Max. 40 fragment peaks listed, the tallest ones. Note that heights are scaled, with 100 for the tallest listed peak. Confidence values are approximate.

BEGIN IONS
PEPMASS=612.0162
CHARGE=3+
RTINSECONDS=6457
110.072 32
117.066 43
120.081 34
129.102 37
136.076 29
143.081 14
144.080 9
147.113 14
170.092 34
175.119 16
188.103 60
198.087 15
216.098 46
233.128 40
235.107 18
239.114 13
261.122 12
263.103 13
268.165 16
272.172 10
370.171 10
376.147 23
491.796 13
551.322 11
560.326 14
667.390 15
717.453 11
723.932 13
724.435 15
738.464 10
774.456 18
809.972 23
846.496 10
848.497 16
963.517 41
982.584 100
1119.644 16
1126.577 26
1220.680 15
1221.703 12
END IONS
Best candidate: (cam)-SAATLITHPFHVITLR (leaning)
Observed mass: 1833.027 Da
Peaks accounted for: 982.584 = y(8); 188.103 = a(2); 216.098 = b(2); 117.066 = a(1); 120.081 = imm F; 110.072 = imm H; 809.972 = y(14)²⁺; 774.456 = y(13)²⁺; 175.119 = y(1); 1119.644 = y(9); 667.390 = y(11)²⁺; 1220.680 = y(10); 724.435 = y(12)²⁺ M+1; 198.087 = b(2)-H2O; 143.081 = internal AA; 560.326 = y(9)²⁺; 723.932 = y(12)²⁺; 491.796 = y(8)²⁺; 239.114 = internal TH; 551.322 = y(9)-H2O²⁺; 738.464 = y(6); 370.171 = b(4)-H2O

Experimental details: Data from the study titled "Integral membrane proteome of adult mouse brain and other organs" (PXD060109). organism=Mus musculus. Enzymatic digestion was performed using trypsin.